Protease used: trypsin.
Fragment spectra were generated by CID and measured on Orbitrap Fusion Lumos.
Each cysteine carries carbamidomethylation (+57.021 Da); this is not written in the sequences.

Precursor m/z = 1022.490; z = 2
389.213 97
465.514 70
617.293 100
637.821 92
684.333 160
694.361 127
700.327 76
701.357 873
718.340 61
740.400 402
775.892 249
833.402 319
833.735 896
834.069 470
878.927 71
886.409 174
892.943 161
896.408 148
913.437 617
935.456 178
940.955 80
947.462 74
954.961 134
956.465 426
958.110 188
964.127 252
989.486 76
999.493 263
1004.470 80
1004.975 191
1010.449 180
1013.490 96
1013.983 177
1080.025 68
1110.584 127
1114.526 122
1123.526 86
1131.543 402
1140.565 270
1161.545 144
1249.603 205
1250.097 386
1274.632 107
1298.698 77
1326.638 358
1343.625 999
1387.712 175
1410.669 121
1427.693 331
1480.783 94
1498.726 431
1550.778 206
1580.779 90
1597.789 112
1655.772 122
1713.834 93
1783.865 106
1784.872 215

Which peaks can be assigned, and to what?
389.213: y3, 617.293: b6, 684.333: y6-NH3, 700.327: b7-H2O, 701.357: y6, 718.340: b7, 886.409: b8-H2O, 896.408: y8-NH3, 913.437: y8, 940.955: y17++, 947.462: b17-H2O++, 956.465: b17++, 999.493: b9-H2O, 1010.449: y9-NH3, 1013.490: precursor-H2O++, 1013.983: precursor-NH3++, 1114.526: b10-NH3, 1123.526: y10-NH3, 1131.543: b10, 1140.565: y10, 1326.638: y11, 1343.625: b12, 1410.669: y12-NH3, 1427.693: y12, 1498.726: y13, 1580.779: y14-NH3, 1597.789: y14, 1655.772: b15, 1783.865: b16, 1784.872: b16 iso1

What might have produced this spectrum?
YPDAVATWLNPDPSQKQN
Match confidence: 99%

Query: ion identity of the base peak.
At m/z 1343.625 the ion is b12, which denotes the first 12 residues (YPDAVATWLNPD), charge 1+.